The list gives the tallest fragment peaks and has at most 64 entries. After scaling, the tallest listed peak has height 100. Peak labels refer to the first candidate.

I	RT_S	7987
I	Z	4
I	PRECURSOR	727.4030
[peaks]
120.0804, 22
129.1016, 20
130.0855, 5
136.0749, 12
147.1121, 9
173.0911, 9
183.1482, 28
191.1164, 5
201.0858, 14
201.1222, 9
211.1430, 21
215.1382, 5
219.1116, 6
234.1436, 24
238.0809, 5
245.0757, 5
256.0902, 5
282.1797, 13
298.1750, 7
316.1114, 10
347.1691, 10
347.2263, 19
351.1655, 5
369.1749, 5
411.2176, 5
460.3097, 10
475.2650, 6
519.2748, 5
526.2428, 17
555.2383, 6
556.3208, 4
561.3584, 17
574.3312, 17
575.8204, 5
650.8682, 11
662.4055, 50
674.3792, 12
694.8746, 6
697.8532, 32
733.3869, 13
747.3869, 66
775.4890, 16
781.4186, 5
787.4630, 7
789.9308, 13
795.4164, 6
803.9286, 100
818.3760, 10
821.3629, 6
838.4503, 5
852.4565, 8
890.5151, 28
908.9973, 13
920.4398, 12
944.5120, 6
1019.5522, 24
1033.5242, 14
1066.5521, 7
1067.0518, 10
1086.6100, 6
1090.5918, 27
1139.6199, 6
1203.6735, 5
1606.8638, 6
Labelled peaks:
* 147.1121 = y1+ +K
* 234.1436 = y2+ +S
* 347.2263 = y3+ +L
* 460.3097 = y4+ +I
* 561.3584 = y5+ +T
* 662.4055 = y6+ +T
* 775.4890 = y7+ +I
* 890.5151 = y8+ +D
* 1019.5522 = y9+ +E
* 1090.5918 = y10+ +A
* 1203.6735 = y11+ +L
* 650.8682 = y12++ +P
* 219.1116 = b2+ +FA
* 347.1691 = b3+ +Q
* 475.2650 = b4+ +K
* 574.3312 = b5+ +V
* 519.2748 = b9++
* 575.8204 = b10++ +L
* 697.8532 = b12++ +ED
* 747.3869 = b13++ +V
* 1606.8638 = b14+ +L
* 803.9286 = b14++
* 852.4565 = b15++ +P
* 908.9973 = b16++ +L
* 944.5120 = b17++ +A
* 1066.5521 = b19++ +ED
* 129.1016 = y1-H2O+
* 130.0855 = y1-NH3+
* 556.3208 = b5-H2O+
* 795.4164 = b14-NH3++
* 191.1164 = a2+
* 173.0911 = internal-TA
* 183.1482 = internal-LP-CO
* 201.0858 = internal-AE
* 201.1222 = internal-LS
* 211.1430 = internal-LP
* 215.1382 = internal-IT
* 245.0757 = internal-ED
* 282.1797 = internal-PLA
* 298.1750 = internal-VPT
* 316.1114 = internal-AED
* 120.0804 = imm. F
* 1067.0518 = b19++ iso1
Likeliest peptide: FAQKVPTAH(cam)LEDVLPLAEDITTILSK
P(correct): 70%
Lower-ranked matches: none in contention

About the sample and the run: Sample origin: Homo sapiens. Recorded for this sample: strain: LN308 glioblastoma cell line; material: conditioned medium (secretome); medium: serum-free DMEM; extract: ethanol-precipitated proteins, tryptic digest. Protease used: trypsin. Tandem mass spectra were obtained on Q Exactive by means of HCD fragmentation.